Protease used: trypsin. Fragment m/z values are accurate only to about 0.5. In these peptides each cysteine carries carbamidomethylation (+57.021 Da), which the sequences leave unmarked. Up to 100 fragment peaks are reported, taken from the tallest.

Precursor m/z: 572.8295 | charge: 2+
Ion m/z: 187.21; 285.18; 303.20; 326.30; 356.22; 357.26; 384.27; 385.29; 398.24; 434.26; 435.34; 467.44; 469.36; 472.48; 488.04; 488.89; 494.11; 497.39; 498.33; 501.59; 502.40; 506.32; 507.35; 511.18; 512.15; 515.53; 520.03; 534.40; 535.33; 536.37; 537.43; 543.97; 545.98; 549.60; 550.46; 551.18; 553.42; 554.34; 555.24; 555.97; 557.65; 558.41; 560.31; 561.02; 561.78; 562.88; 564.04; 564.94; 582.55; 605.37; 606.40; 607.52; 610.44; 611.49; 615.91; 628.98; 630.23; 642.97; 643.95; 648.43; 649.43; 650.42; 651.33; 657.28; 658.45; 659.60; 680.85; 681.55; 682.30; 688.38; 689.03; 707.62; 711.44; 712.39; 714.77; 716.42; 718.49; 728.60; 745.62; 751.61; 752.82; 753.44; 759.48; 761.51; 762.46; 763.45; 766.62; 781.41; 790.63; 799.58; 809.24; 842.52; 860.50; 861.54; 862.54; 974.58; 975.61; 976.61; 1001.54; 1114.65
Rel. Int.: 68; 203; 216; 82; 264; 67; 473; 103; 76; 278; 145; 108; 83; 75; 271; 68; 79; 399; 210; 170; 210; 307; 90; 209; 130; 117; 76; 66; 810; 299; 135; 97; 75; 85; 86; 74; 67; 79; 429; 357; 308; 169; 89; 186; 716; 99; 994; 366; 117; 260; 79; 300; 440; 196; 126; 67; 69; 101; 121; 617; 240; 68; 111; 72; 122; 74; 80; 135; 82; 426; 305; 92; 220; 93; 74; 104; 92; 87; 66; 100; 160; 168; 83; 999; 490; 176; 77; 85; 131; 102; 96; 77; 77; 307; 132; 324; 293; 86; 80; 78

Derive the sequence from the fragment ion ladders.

The precursor ion at m/z 572.8295 carries charge 2+, so its neutral mass is 1143.644 Da.

With water plus a proton (19.018) as the starting point, the y ladder from the C-terminus reads:
y2 303.20: +284.18 = a gap, perhaps F + H, or H + M(+15.99), or K/Q + R
y3 434.26: +131.06 = M
y4 535.33: +101.07 = T
y5 648.43: +113.10 = L/I
y6 761.51: +113.08 = L/I
y7 860.50: +98.99 = V
y? 974.58: +114.08 = a gap consistent with N, or G + G
Between the last y ion and the whole peptide (MH+): 170.07 = a gap, perhaps A + V, or G + L/I

Here is the b series, read from the N-terminus and starting from a proton (1.007):
b? 285.18: +284.17 = a gap, perhaps F + H, or H + M(+15.99), or K/Q + R
b? 384.27: +99.09 = V
b? 497.39: +113.12 = L/I
b? 610.44: +113.05 = L/I
b? 711.44: +101.00 = T
From the final b ion to the full peptide (MH+, water subtracted): 415.20 = a gap, not read here

Combined: (170.07 Da)(114.08 Da)VLLTM(284.18 Da). These steps give only the mass of each gap. Each L may be isoleucine.

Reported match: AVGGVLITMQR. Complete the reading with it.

170.07 Da is AV, whose residues add up to 170.106.
114.08 Da is GG, whose residues add up to 114.043.
284.18 Da is QR, whose residues add up to 284.160.
The peptide's calculated mass is 1143.643 Da.

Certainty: 0.99
Peak annotations: b4 (285.18); y2 (303.20); b5 (384.27); b5 isotope (385.29); y3 (434.26); y9²⁺ (488.04); b6 (497.39); y4 (535.33); y4 isotope (536.37); precursor-H2O²⁺ (564.04); b7 (610.44); b7 isotope (611.49); y5 (648.43); y5 isotope (649.43); b8 (711.44); b8 isotope (712.39); y6 (761.51); y6 isotope (762.46); y7 (860.50); y9 (974.58)